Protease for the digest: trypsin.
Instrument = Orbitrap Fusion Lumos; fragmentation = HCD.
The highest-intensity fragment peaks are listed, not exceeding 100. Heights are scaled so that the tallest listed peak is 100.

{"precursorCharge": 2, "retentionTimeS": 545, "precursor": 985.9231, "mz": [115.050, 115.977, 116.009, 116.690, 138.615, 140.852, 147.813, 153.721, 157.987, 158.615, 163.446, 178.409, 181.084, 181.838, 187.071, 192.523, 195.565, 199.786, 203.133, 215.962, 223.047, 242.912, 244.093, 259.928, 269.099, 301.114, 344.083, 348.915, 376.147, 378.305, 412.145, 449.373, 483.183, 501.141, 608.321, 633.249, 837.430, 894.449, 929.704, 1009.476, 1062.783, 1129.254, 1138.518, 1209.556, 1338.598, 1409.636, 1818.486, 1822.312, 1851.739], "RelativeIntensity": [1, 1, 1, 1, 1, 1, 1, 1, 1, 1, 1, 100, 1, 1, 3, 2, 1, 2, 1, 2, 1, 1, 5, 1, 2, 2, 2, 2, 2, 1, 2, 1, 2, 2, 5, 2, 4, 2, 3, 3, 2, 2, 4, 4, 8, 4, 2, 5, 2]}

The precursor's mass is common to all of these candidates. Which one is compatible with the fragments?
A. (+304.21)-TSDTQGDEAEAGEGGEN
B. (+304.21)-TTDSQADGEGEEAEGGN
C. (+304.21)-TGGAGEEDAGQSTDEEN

(+304.21)-TSDTQGDEAEAGEGGEN (A).

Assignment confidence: 99%
Assignments:
115.05,y1-18
244.09,y2-18
301.11,y3-18
376.15,y4
608.32,b3
633.25,y7
837.43,b5
894.45,b6
1009.48,b7
1138.52,b8
1209.56,b9
1338.60,b10
1409.64,b11